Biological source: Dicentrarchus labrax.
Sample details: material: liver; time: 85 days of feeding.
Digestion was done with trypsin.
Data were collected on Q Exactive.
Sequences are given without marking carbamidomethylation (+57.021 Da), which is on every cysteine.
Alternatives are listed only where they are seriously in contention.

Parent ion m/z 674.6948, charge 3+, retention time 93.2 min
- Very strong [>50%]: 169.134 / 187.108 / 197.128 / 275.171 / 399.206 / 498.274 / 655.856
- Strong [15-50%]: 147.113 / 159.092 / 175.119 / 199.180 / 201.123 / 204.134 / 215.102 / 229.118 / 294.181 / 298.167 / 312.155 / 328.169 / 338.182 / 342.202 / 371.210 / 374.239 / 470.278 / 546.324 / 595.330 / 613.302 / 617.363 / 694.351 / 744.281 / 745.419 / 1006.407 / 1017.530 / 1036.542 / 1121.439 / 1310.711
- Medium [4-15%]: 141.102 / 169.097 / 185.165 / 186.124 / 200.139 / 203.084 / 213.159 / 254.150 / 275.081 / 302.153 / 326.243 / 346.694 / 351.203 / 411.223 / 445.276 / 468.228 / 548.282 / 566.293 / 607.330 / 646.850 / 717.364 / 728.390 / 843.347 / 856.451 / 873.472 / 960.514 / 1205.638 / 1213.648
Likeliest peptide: DVPVMAVPPVGSQQATAVAGK, probability 99%
Calculated mass: 2021.0616 Da; Mass error: +0.5 ppm; Intensity explained: 69%; Bonds covered: 17 of 20; Neutral mass: 2021.063 Da
Marked peaks: y1 at 147.113 | y2 at 204.134 | y3 at 275.171 | y4 at 374.239 | y5 at 445.276 | y6 at 546.324 | y7 at 617.363 | y8 at 745.419 | y9 at 873.472 | y10 at 960.514 | y11 at 1017.530 | y13 at 1213.648 | y13^2+ at 607.330 | y14 at 1310.711 | y14^2+ at 655.856 | b2 at 215.102 | b3 at 312.155 | b4 at 411.223 | b6 at 613.302 | y2-H2O at 186.124 | y8-NH3 at 728.390 | y9-NH3 at 856.451 | y14-H2O^2+ at 646.850 | a2 at 187.108 | internal VP-CO at 169.134 | internal VP at 197.128 | internal MA at 203.084 | internal PVG at 254.150 | internal VPP at 294.181 | internal VMA at 302.153 | internal PVM at 328.169 | internal PPVG at 351.203 | internal PVMA at 399.206 | internal PVMAV at 498.274 | internal PPVGSQ at 566.293 | internal PVMAVP at 595.330